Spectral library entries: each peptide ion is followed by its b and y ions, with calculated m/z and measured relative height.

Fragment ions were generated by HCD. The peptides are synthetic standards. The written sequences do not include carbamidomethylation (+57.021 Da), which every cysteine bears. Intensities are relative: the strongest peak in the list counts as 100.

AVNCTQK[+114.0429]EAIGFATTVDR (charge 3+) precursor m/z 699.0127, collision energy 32
  171.113 = 14.0 = b2+
  175.119 = 21.0 = y1+
  285.156 = 7.0 = b3+
  290.146 = 4.0 = y2+
  296.158 = 1.0 = y5++
  389.214 = 5.0 = y3+
  445.186 = 4.0 = b4+
  458.719 = 1.0 = b7++
  490.262 = 12.0 = y4+
  546.234 = 2.0 = b5+
  558.759 = 2.0 = b9++
  591.310 = 31.0 = y5+
  662.347 = 39.0 = y6+
  674.293 = 3.0 = b6+
  711.373 = 1.0 = y12++
  809.415 = 25.0 = y7+
  866.437 = 100.0 = y8+
  905.941 = 2.0 = y15++
  916.431 = 2.0 = b7+
  979.521 = 19.0 = y9+
  1045.473 = 2.0 = b8+
  1050.558 = 12.0 = y10+
  1116.510 = 6.0 = b9+
  1179.600 = 9.0 = y11+
  1421.738 = 3.0 = y12+

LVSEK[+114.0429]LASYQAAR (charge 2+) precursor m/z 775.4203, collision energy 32
  175.119 = 28.0 = y1+
  213.160 = 14.0 = b2+
  246.156 = 4.0 = y2+
  317.193 = 11.0 = y3+
  445.252 = 11.0 = y4+
  561.307 = 15.0 = y9++
  608.315 = 15.0 = y5+
  617.327 = 12.0 = b10++
  669.344 = 17.0 = y11++
  671.372 = 6.0 = b5+
  695.347 = 48.0 = y6+
  766.384 = 100.0 = y7+
  879.468 = 82.0 = y8+
  1121.606 = 27.0 = y9+
  1250.649 = 9.0 = y10+
  1337.681 = 37.0 = y11+

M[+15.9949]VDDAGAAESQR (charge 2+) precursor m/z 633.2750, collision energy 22
  175.119 = 7.0 = y1+
  247.111 = 49.0 = b2+
  303.178 = 6.0 = y2+
  362.138 = 23.0 = b3+
  390.210 = 31.0 = y3+
  477.165 = 27.0 = b4+
  510.223 = 1.0 = y10++
  519.252 = 32.0 = y4+
  548.202 = 44.0 = b5+
  590.289 = 52.0 = y5+
  605.224 = 11.0 = b6+
  661.326 = 24.0 = y6+
  676.261 = 25.0 = b7+
  718.348 = 100.0 = y7+
  747.298 = 15.0 = b8+
  789.385 = 33.0 = y8+
  876.340 = 13.0 = b9+
  904.412 = 31.0 = y9+
  963.372 = 3.0 = b10+
  1019.439 = 92.0 = y10+
  1091.431 = 4.0 = b11+
  1118.507 = 6.0 = y11+

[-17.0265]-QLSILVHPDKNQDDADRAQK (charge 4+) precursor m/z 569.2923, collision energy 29
  147.113 = 3.0 = y1+
  225.123 = 6.0 = b2+
  251.658 = 1.0 = y4++
  312.155 = 7.0 = b3+
  344.690 = 3.0 = y6++
  402.204 = 3.0 = y7++
  425.239 = 8.0 = b4+
  500.906 = 8.0 = y13+++
  502.310 = 2.0 = y4+
  538.324 = 3.0 = b5+
  546.592 = 45.0 = y14+++
  579.615 = 19.0 = y15+++
  580.768 = 2.0 = y10++
  617.310 = 100.0 = y16+++
  644.816 = 5.0 = y11++
  655.005 = 18.0 = y17+++
  684.015 = 31.0 = y18+++
  688.374 = 2.0 = y6+
  702.329 = 3.0 = y12++
  750.856 = 57.0 = y13++
  803.401 = 3.0 = y7+
  819.385 = 10.0 = y14++
  868.919 = 3.0 = y15++
  918.428 = 2.0 = y8+
  925.461 = 2.0 = y16++